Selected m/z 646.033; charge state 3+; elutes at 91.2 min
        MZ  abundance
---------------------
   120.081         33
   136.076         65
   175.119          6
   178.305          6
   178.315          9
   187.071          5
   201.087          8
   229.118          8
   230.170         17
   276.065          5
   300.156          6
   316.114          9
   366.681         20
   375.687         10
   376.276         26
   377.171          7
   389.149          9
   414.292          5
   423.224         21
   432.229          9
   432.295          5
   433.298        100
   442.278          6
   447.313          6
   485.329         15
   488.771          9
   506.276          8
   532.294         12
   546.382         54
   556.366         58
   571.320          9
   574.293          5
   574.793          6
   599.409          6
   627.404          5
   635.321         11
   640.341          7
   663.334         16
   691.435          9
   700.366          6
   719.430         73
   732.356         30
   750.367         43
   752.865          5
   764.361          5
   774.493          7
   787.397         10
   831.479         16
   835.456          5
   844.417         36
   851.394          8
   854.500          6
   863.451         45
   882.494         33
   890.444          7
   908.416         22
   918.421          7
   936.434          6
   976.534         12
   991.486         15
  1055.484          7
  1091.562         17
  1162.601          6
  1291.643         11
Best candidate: [TMT6plex]-STNMSILDAEVLGK[TMT6plex]
How sure: near certain
Other candidates: none in contention
Calculated monoisotopic mass: 1935.0753 Da
Residues whose order the peaks leave open: S1-N3
Assigned peaks:
376.276,y1
433.298,y2
546.382,y3
774.493,y5
532.294,b3
663.334,b4
750.367,b5
863.451,b6
976.534,b7
1091.562,b8
1162.601,b9
1291.643,b10
732.356,b5-H2O
835.456,a6
300.156,internal-LDA
316.114,internal-DAE
230.170,tag ion
Likely also present: [TMT6plex]-ALAAYYFGSEEAM[Oxidation]IR, charge 3, m/z 646.33; its peaks: y1 175.119, b2 414.292, b3 485.329, y4 506.276, b4 556.366, y5 635.321, b5 719.430, y6 764.361, y7 851.394, b6 882.494, y8 908.416, y9 1055.484

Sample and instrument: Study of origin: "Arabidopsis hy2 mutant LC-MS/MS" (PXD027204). Taxonomy: Arabidopsis thaliana. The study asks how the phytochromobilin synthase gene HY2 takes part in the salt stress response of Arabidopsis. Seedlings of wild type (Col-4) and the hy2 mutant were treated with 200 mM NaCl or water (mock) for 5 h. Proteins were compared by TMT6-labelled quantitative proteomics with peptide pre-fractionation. Conditions of this sample: strain: Col-4; material: seedlings; genotype: wild type; medium: half-strength Murashige and Skoog, 1% sucrose, agar; fraction: 5. The digest was prepared with trypsin. Instrument: Orbitrap Fusion Lumos; fragmentation: HCD.